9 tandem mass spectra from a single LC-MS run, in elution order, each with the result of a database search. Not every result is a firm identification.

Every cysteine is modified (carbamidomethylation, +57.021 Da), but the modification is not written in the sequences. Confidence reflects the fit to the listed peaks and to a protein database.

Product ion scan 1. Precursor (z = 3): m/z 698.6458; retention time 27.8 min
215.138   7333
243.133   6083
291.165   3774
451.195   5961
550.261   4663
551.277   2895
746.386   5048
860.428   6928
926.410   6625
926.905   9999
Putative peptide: LEGGKDSCQGDSGGPVVCSGK (90%)
Peak identities: 215.138 is a2, 243.133 is b2, 291.165 is y3, 451.195 is y4, 550.261 is y5, 746.386 is y7, 860.428 is y9, 926.410 is y19(2+), 926.905 is y19(2+) iso1

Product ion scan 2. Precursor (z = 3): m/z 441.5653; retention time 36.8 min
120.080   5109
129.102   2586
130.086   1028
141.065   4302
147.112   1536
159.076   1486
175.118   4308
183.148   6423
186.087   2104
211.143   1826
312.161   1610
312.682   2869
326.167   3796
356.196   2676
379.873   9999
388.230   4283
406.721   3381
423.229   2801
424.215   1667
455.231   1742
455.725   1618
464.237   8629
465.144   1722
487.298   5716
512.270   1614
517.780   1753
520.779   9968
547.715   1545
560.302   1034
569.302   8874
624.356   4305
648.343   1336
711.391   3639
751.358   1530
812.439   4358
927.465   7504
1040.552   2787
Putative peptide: GGAPLDTSHVNVR (75%)
Peak identities: 175.118 is y1, 183.148 is internal PL-28, 186.087 is b3, 211.143 is internal PL, 312.682 is y5(2+), 356.196 is y6(2+), 379.873 is y10(3+), 388.230 is y3, 406.721 is y7(2+), 455.231 is y8-18(2+), 455.725 is y8-17(2+), 464.237 is y8(2+), 487.298 is y4, 512.270 is y9-17(2+), 520.779 is y9(2+), 560.302 is y10-18(2+), 569.302 is y10(2+), 624.356 is y5, 711.391 is y6, 812.439 is y7, 927.465 is y8, 1040.552 is y9

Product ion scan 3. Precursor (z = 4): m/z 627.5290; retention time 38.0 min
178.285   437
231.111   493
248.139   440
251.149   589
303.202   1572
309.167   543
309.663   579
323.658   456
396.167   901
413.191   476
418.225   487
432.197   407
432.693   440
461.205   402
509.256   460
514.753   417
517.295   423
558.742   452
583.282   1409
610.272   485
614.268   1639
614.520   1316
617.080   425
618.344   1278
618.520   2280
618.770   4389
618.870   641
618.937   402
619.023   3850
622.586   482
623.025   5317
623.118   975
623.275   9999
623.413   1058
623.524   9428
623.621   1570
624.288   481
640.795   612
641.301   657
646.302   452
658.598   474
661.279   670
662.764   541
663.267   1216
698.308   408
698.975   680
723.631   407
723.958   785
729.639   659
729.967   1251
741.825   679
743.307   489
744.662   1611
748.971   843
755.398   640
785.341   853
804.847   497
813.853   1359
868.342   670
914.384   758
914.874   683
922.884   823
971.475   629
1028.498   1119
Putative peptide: QFHLHW[Dioxidation]GSSDDHGSEHTVDGVK (90%)
Peak identities: 248.139 is a2, 251.149 is internal HL, 303.202 is y3, 323.658 is b5-17(2+), 396.167 is b3-17, 413.191 is b3, 418.225 is y4, 432.197 is b6-18(2+), 432.693 is b6-17(2+), 461.205 is b7-17(2+), 514.753 is y10(2+), 517.295 is y5, 558.742 is y20(4+), 583.282 is y11(2+), 618.344 is y6, 623.025 is prec-18(4+), 623.275 is prec-17(4+), 623.524 is prec-17(4+) iso1, 640.795 is y12(2+), 641.301 is y12(2+) iso1, 646.302 is b5-17, 661.279 is y18(3+), 662.764 is b11-18(2+), 663.267 is b11-17(2+), 698.308 is y13(2+), 698.975 is y19(3+), 741.825 is y14(2+), 744.662 is y20(3+), 755.398 is y7, 785.341 is y15(2+), 804.847 is y16-18(2+), 813.853 is y16(2+), 868.342 is b15-17(2+), 922.884 is y17(2+), 971.475 is y9, 1028.498 is y10

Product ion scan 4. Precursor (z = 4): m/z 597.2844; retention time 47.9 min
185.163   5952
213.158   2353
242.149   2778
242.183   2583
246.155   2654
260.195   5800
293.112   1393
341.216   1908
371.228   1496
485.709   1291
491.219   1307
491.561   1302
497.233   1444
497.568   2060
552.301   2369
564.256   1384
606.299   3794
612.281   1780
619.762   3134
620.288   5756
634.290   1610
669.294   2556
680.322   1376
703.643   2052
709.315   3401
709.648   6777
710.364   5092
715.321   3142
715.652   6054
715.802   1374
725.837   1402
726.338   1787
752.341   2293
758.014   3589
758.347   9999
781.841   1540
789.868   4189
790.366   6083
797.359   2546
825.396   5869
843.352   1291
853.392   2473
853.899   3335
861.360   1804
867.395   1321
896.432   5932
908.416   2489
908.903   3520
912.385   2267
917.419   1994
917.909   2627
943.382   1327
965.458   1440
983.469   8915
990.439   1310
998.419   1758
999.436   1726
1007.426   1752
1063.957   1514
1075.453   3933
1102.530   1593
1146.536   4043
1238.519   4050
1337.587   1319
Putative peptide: LKEN[Deamidated]GHFQFHYSADGTYELK at M+1 (90%)
Peak identities: 242.183 is b2, 260.195 is y2, 293.112 is internal YE, 371.228 is b3, 497.233 is b12(3+), 497.568 is b12(3+) iso1, 552.301 is y4, 620.288 is b10(2+), 709.315 is b18(3+), 709.648 is b18(3+) iso1, 710.364 is y6, 715.321 is y18(3+), 715.652 is y18(3+) iso1, 758.014 is y19(3+), 758.347 is y19(3+) iso1, 825.396 is y7, 853.392 is y14(2+), 853.899 is y14(2+) iso1, 896.432 is y8, 908.416 is b16-18(2+), 908.903 is b16-17(2+), 917.419 is b16(2+), 965.458 is y9-18, 983.469 is y9, 990.439 is b17-17(2+), 999.436 is y17-17(2+), 1063.957 is y18-17(2+), 1102.530 is b9, 1146.536 is y10

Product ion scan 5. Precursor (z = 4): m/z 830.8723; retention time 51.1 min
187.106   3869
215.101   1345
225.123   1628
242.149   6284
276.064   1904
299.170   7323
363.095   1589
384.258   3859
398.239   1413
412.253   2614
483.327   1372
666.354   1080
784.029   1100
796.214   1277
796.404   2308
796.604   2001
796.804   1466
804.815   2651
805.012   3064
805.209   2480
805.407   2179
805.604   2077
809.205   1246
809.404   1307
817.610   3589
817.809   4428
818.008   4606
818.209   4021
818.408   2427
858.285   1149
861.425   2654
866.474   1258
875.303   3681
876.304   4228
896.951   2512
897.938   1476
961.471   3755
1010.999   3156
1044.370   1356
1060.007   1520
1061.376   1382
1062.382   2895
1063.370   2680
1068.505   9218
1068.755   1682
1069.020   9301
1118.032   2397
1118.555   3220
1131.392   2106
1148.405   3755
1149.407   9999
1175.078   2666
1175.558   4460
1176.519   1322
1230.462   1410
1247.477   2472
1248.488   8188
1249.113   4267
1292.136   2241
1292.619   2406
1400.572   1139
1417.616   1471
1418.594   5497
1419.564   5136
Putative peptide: DVCDSCSFNVDVEAPRQDSSGQSLESFKR at M+1 (85%); DVCDSCSFN[Deamidated]VDVEAPRQDSSGQSLESFKR (5%)
A deamidated peptide is hard to tell from a heavier isotope of the unmodified one.
Peak identities (first sequence): 187.106 is a2, 215.101 is b2, 666.354 is y5, 861.425 is y15(2+), 866.474 is y7, 896.951 is y16(2+), 961.471 is y17(2+), 1010.999 is y18(2+), 1060.007 is y19-17(2+), 1068.505 is y19(2+), 1118.032 is y20(2+), 1175.078 is y21(2+), 1292.136 is y23(2+)

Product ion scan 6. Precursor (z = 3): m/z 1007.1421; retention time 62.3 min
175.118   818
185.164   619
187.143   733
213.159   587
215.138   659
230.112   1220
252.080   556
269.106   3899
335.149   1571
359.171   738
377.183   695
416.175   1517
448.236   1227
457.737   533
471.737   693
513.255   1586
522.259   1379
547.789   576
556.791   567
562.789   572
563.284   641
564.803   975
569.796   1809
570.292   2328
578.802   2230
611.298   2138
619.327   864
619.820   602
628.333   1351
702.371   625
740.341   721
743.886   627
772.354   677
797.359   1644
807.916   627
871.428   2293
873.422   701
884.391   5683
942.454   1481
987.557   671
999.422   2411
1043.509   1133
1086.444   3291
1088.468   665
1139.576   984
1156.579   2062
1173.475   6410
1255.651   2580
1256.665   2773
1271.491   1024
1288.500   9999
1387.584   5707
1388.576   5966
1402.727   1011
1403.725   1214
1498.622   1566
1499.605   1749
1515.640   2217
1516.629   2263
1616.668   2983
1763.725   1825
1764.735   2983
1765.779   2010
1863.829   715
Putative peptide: MHFKNNVATLVFTQVDSSDSGEYICR at M+1 (99%)
Peak identities: 175.118 is y1, 185.164 is internal LV-28, 187.143 is internal TL-28, 213.159 is internal LV, 215.138 is internal TL, 230.112 is internal TQ, 269.106 is b2, 335.149 is y2, 359.171 is internal FTQ-18, 377.183 is internal FTQ, 416.175 is b3, 448.236 is y3, 471.737 is b8(2+), 513.255 is b9-18(2+), 522.259 is b9(2+), 569.796 is b10-18(2+), 570.292 is b10-17(2+), 578.802 is b10(2+), 611.298 is y4, 619.327 is b11-18(2+), 619.820 is b11-17(2+), 628.333 is b11(2+), 740.341 is y5, 743.886 is b13-17(2+), 772.354 is b6, 797.359 is y6, 807.916 is b14-17(2+), 871.428 is b7, 884.391 is y7, 942.454 is b8, 999.422 is y8, 1043.509 is b9, 1086.444 is y9, 1139.576 is b10-17, 1156.579 is b10, 1173.475 is y10, 1255.651 is b11, 1271.491 is y11-17, 1288.500 is y11, 1387.584 is y12, 1388.576 is y12 iso1, 1402.727 is b12, 1403.725 is b12 iso1, 1498.622 is y13-17, 1515.640 is y13, 1616.668 is y14, 1763.725 is y15, 1764.735 is y15 iso1

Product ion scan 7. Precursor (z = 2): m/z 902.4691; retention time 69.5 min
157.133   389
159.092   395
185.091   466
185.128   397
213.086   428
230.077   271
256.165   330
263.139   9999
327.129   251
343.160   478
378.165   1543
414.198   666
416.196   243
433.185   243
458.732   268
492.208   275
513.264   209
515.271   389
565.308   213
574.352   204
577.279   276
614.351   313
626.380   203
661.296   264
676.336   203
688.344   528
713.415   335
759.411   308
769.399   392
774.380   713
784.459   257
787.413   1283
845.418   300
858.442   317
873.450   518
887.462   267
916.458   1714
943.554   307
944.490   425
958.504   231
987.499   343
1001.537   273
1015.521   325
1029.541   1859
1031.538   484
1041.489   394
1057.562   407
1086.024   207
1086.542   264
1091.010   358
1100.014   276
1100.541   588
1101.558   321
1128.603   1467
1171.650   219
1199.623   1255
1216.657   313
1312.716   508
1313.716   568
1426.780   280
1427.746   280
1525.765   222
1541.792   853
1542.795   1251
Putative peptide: AAICSGKVEIVAINDPF (99%)
Peak identities: 157.133 is internal AI-28, 185.091 is internal DP-28, 185.128 is internal AI, 213.086 is internal DP, 230.077 is internal ND, 256.165 is b3, 263.139 is y2, 327.129 is internal NDP, 343.160 is internal IND, 378.165 is y3, 414.198 is internal AIND, 416.196 is b4, 433.185 is internal CSGK, 458.732 is b9(2+), 492.208 is y4, 515.271 is b10(2+), 676.336 is y6, 688.344 is b7, 769.399 is b8-18, 787.413 is b8, 858.442 is y16-17(2+), 916.458 is b9, 1001.537 is a10, 1029.541 is b10, 1128.603 is b11, 1312.716 is b13, 1313.716 is b13 iso1, 1426.780 is b14, 1541.792 is b15, 1542.795 is b15 iso1

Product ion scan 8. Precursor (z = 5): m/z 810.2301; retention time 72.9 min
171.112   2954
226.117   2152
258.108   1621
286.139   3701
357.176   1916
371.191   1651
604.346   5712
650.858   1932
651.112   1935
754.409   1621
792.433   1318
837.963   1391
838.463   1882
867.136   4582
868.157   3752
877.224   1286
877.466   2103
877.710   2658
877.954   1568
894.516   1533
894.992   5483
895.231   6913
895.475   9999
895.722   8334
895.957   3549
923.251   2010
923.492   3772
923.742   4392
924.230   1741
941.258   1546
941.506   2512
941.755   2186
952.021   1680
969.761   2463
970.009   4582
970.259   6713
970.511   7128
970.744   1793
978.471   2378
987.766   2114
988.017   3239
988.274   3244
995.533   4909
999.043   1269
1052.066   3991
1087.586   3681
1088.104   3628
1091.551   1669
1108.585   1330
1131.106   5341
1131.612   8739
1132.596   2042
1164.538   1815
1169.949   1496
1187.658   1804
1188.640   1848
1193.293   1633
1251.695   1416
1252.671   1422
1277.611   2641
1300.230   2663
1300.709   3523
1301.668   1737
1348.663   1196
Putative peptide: VADALANAAGHLDDLPGALSALSDLHAHK[GG]LRVDPVNFK at M+1 (85%)
Peak identities: 171.112 is b2, 226.117 is internal PGA, 258.108 is internal ADA, 286.139 is b3, 357.176 is b4, 371.191 is internal ADAL, 604.346 is y5, 754.409 is y19(3+), 837.963 is y13(2+), 838.463 is y13(2+) iso1, 867.136 is y23(3+), 894.516 is y14(2+), 952.021 is y15(2+), 995.533 is y16(2+), 1052.066 is y17(2+), 1087.586 is y18(2+), 1131.106 is y19(2+), 1131.612 is y19(2+) iso1, 1187.658 is y20(2+), 1251.695 is y22(2+), 1300.230 is y23(2+)

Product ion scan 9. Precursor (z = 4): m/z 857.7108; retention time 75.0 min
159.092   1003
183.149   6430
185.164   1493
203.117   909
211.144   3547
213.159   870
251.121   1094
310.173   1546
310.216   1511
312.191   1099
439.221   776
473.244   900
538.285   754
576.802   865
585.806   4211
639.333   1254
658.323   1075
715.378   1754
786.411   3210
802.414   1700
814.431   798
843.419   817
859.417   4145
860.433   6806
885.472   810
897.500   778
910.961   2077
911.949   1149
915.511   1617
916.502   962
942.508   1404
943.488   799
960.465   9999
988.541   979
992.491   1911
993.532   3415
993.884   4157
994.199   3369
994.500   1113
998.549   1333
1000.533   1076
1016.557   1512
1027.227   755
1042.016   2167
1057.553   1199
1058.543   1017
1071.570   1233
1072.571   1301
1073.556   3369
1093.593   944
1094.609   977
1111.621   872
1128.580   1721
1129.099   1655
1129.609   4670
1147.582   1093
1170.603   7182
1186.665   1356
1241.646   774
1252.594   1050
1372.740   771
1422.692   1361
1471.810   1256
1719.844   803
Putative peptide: IVDSGKTTITIGWVKPLFDGGAPITGYTVEYK at M+1 (99%)
Peak identities: 159.092 is imm W, 183.149 is internal PL-28, 185.164 is a2, 211.144 is internal PL, 213.159 is b2, 310.173 is y2, 312.191 is internal PIT, 439.221 is y3, 538.285 is y4, 576.802 is y10-18(2+), 585.806 is y10(2+), 639.333 is y5, 859.417 is y7, 897.500 is b9-18, 915.511 is b9, 960.465 is y8, 998.549 is b10-18, 1016.557 is b10, 1073.556 is y9, 1093.593 is b21(2+), 1111.621 is b11-18, 1129.099 is b22(2+), 1129.609 is b22(2+) iso1, 1170.603 is y10, 1186.665 is b12, 1241.646 is y11, 1372.740 is b13, 1471.810 is b14

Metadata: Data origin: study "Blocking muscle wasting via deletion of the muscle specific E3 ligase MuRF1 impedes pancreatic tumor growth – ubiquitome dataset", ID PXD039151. Sample organism: Mus musculus. The study asks whether the muscle-specific E3 ubiquitin ligase MuRF1 is required for muscle wasting caused by pancreatic cancer. Wild-type and MuRF1 knockout mice received orthotopic KPC pancreatic tumor cells or saline (sham), and tibialis anterior muscles were collected over tumor progression. This dataset covers the ubiquitinome, measured on pooled muscle samples per group. The sample: material: tibialis anterior muscle (pooled); extract: diGly (K-ε-GG) ubiquitin remnant peptide enrichment. Peptides were generated by digestion with trypsin. For these measurements the instrument was Orbitrap Fusion Lumos and fragmentation was done by HCD.